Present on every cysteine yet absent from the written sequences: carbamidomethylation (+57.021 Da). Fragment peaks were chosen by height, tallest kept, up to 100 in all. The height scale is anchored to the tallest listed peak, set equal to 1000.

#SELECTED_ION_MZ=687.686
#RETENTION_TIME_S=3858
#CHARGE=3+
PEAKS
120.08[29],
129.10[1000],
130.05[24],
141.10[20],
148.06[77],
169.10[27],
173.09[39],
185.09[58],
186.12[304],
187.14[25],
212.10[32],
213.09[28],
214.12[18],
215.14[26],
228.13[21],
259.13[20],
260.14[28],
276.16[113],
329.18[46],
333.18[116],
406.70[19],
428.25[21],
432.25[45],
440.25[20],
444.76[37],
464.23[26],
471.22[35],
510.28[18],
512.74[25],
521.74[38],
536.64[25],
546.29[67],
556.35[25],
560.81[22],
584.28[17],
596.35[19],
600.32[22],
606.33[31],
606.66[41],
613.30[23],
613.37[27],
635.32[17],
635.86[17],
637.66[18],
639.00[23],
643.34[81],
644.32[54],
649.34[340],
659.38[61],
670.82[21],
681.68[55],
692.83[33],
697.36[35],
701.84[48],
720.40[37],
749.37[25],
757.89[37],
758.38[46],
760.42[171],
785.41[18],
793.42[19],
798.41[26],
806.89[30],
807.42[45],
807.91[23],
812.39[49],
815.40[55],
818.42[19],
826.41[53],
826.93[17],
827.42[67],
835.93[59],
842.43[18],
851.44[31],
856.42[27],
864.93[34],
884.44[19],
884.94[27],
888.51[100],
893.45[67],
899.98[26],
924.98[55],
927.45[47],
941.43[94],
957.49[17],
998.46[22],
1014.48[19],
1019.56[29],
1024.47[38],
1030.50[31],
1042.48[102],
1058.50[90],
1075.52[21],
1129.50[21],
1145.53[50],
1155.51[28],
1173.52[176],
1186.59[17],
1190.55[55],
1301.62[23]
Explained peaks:
* 148.06 = y1
* 276.16 = y2
* 333.18 = y3
* 432.25 = y4
* 546.29 = y5
* 659.38 = y6
* 760.42 = y7
* 888.51 = y8
* 444.76 = y8^2+
* 1019.56 = y9
* 510.28 = y9^2+
* 560.81 = y10^2+
* 924.98 = y16^2+
* 649.34 = y17^3+
* 213.09 = b2
* 584.28 = b5
* 812.39 = b7
* 406.70 = b7^2+
* 941.43 = b8
* 471.22 = b8^2+
* 1042.48 = b9
* 521.74 = b9^2+
* 1173.52 = b10
* 1301.62 = b11
* 701.84 = b12^2+
* 758.38 = b13^2+
* 815.40 = b14^2+
* 864.93 = b15^2+
* 893.45 = b16^2+
* 957.49 = b17^2+
* 130.05 = y1-H2O
* 259.13 = y2-NH3
* 1024.47 = b9-H2O
* 512.74 = b9-H2O^2+
* 1155.51 = b10-H2O
* 692.83 = b12-H2O^2+
* 749.37 = b13-H2O^2+
* 806.89 = b14-NH3^2+
* 856.42 = b15-NH3^2+
* 884.44 = b16-H2O^2+
* 884.94 = b16-NH3^2+
* 185.09 = a2
* 1014.48 = a9
* 1145.53 = a10
* 681.68 = parent-H2O^3+
* 329.18 = int(TLN)
* 428.25 = int(TLNV)
* 697.36 = int(PNTRVE)
Candidate sequences:
1. DPNTRVEETMKTLNVGKE (very likely)
Mods: none | Calculated monoisotopic mass: 2060.0208 Da | Bonds covered: 14 of 17 | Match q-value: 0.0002 | Neutral mass: 2060.036 Da

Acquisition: Peptides were produced with Asp-N as the protease. Instrument and fragmentation method: Orbitrap Exploris 480, HCD.